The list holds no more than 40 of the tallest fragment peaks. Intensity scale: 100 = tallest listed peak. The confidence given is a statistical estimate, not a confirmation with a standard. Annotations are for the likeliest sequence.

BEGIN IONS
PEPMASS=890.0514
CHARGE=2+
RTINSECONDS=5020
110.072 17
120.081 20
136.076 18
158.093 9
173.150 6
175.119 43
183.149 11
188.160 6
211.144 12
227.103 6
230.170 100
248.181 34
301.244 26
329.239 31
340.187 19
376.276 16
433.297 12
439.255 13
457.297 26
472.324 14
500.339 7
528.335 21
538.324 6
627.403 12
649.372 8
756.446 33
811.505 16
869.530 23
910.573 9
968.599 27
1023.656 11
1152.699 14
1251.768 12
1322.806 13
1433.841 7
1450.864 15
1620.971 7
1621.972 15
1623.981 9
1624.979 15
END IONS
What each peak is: 230.170 [whole tag], 175.119 [y1], 756.446 [b5], 329.239 [b1], 968.599 [b7], 301.244 [a1], 457.297 [b2], 869.530 [b6], 528.335 [b3], 340.187 [PLE internal], 811.505 [y7], 1450.864 [y13], 472.324 [y4], 1152.699 [y10], 439.255 [EIVP internal], 1322.806 [y12], 627.403 [b4], 211.144 [PL internal], 1251.768 [y11], 1023.656 [y9], 183.149 [PL-CO internal], 910.573 [y8], 158.093 [y1-NH3], 1433.841 [y13-NH3], 500.339 [a3], 538.324 [PLEVV internal]
Best match: [+229.1629]-VQAVEIVPLEVVVR
Est. probability: 99%
Could also be: nothing close
Chemical formula: C79[13C]4H144N19[15N]O22
Calculated mass: 1778.0869 Da
Mass error: +0.8 ppm
Measured neutral mass: 1778.088 Da
Residues whose order the peaks leave open: P8-E10

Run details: Derived from Synechococcus elongatus PCC 7942 = FACHB-805. Conditions of this sample: strain: PCC 7942. Digestion protease: trypsin. For these measurements the instrument was Q Exactive HF.